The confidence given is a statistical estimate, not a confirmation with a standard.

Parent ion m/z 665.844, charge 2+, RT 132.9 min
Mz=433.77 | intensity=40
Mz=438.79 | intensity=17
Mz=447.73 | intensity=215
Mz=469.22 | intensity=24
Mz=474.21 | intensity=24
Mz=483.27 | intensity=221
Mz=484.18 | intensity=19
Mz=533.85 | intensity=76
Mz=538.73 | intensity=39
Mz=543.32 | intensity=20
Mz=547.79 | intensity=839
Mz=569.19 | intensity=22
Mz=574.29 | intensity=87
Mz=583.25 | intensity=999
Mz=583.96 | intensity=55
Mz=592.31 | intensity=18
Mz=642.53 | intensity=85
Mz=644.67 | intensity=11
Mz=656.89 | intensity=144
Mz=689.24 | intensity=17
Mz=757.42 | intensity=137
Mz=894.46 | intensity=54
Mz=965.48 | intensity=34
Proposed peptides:
  [TMT6plex]-EALVDHAEAF (firm)
Modified residues: a TMT 6/10/11-plex tag on the N-terminus
Molecular formula: C57[13C]4H92N13[15N]O19
Monoisotopic mass: 1329.6768 Da
Explained intensity: 89%
Backbone bonds with an ion: 7 of 9
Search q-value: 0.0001
Marked peaks: b6++ (447.73), b7++ (483.27), b3 (543.32), b8++ (547.79), y5 (574.29), b9++ (583.25), b4 (642.53), prec-H2O++ (656.89), y6 (689.24), b5 (757.42), b6 (894.46), b7 (965.48)

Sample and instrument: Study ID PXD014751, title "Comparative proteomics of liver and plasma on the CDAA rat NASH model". Organism of origin: Rattus norvegicus. Proteins were subjected to digestion with trypsin. Setup: Orbitrap Fusion Lumos, CID. Fragment tolerance: 0.5 m/z.